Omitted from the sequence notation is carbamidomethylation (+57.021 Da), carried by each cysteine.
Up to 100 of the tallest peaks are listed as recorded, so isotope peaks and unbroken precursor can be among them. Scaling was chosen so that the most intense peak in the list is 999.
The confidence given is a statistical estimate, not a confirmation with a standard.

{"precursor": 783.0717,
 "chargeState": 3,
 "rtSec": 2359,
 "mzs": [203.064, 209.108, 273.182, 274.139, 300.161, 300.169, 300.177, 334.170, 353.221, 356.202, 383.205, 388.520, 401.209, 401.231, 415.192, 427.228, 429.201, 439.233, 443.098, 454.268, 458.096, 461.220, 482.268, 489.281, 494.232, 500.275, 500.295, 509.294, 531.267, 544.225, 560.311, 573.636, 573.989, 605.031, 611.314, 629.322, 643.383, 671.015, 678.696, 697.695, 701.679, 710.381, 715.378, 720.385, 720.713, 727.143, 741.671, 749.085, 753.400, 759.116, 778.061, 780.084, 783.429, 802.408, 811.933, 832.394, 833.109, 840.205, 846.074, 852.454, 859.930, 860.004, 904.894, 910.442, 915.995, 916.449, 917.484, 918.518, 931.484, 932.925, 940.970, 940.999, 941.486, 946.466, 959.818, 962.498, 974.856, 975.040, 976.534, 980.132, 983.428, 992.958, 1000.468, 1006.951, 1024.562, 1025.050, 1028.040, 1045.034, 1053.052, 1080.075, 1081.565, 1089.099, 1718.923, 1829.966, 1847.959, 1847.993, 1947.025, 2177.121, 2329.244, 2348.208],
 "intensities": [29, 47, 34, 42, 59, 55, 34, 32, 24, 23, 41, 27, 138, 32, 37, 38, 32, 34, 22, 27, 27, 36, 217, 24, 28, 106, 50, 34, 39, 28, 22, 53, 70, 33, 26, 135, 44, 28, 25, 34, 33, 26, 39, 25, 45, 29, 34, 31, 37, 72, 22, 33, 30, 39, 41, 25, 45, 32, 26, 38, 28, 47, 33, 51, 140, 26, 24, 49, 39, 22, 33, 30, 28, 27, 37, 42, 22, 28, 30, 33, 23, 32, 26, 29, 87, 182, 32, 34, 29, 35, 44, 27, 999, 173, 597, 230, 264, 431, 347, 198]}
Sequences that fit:
#1 AVETVEPTTDSSIVDKSVNSIR: 90%
Mods: none | Elemental formula: C98H167N27O39 | Theoretical neutral mass: 2346.1914 Da | Precursor mass error: +0.8 ppm | Matched intensity: 49% | Order not shown by the fragments: A1-V2, P7-T9, D10-I13, D15-V18, N19-R22
Identified fragments:
b3 300.16
b4-H2O 383.21
b4 401.21
internal EPTT 429.20
b5-H2O 482.27
y4 489.28
b5 500.28
y9-H2O++ 500.30
y9++ 509.29
b6-H2O 611.31
b6 629.32
y13++ 710.38
y8 918.52
y19++ 1024.56
y20-H2O++ 1080.08
y16 1718.92
y17-H2O 1829.97
y17 1847.96
y18 1947.03
y20 2177.12

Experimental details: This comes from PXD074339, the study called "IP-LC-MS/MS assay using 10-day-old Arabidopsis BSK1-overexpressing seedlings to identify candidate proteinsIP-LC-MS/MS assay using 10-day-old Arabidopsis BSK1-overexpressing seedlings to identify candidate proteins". This one is from Arabidopsis thaliana. Experimental condition: material: seedlings; time: 10 days; extract: anti-GFP immunoprecipitation. The proteins had been digested by trypsin. Run on timsTOF Pro, fragmented with CID.